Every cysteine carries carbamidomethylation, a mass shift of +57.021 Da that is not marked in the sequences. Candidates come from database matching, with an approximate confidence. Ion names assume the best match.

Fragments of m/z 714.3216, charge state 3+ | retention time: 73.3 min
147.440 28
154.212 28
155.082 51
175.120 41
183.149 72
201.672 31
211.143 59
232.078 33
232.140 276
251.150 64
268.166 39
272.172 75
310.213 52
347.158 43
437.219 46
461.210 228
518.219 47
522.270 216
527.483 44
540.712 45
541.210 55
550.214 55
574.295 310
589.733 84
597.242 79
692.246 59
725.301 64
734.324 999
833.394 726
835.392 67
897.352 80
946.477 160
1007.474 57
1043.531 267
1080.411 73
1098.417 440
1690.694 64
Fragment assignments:
  175.120 y1 +R
  232.140 y2 +G
  461.210 y4 +ND
  574.295 y5 +L
  734.324 y6 +C
  833.394 y7 +V
  946.477 y8 +L
  1043.531 y9 +P
  522.270 y9++
  251.150 b2 +LH
  437.219 b4 +DA
  597.242 b5 +C
  725.301 b6 +Q
  897.352 b8 +GD
  1098.417 b11 +SGG
  1080.411 b11-H2O
  540.712 b11-H2O++
  541.210 b11-NH3++
  589.733 b12-NH3++
  155.082 int GP
  183.149 int PL-CO
  211.143 int PL
  268.166 int GPL
  310.213 int PLV
Top candidate: LHDACQGDSGGPLVCLNDGR
Match confidence: confident
Mods: only the fixed ones; Formula: C85H137N29O32S2; Calculated monoisotopic mass: 2139.9426 Da; Precursor error: +0.2 ppm; Matched intensity: 88%; Taxon: Homo sapiens

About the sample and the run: Derived from Homo sapiens. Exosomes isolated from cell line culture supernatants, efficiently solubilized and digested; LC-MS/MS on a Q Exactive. Sample conditions: strain: OVCAR433; material: exosomes from cell culture; health: epithelial ovarian cancer; method: Q Exactive LC-MS/MS. The data were collected using HCD fragmentation.